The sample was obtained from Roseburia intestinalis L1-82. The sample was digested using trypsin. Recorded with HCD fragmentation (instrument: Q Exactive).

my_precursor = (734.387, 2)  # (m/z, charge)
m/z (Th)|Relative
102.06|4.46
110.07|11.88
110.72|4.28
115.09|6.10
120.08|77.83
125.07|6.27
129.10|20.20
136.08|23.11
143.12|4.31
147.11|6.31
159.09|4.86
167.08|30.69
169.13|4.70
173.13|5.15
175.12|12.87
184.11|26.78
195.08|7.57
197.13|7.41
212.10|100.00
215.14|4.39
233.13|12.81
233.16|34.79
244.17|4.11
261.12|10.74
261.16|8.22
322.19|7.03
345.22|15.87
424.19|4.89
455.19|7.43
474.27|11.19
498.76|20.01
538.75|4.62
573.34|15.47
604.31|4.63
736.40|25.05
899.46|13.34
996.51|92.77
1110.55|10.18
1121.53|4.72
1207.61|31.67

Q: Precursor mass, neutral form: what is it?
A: 1466.759 Da, found by subtracting 1.00728 from the m/z and multiplying the difference by 2.

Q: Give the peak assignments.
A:
mz,ion
175.12,y1
345.22,y3
474.27,y4
573.34,y5
736.40,y6
899.46,y7
996.51,y8
498.76,y8(2+)
1110.55,y9
1207.61,y10
604.31,y10(2+)
261.16,b2
233.16,a2
184.11,int. PN-CO
212.10,int. PN
233.13,int. PY-CO
261.12,int. PY
424.19,int. PYY
102.06,E immonium
120.08,F immonium
136.08,Y immonium

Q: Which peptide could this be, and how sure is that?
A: FLPNPYYVEGLR
Confidence in the match: 99%

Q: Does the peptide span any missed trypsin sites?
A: It has none.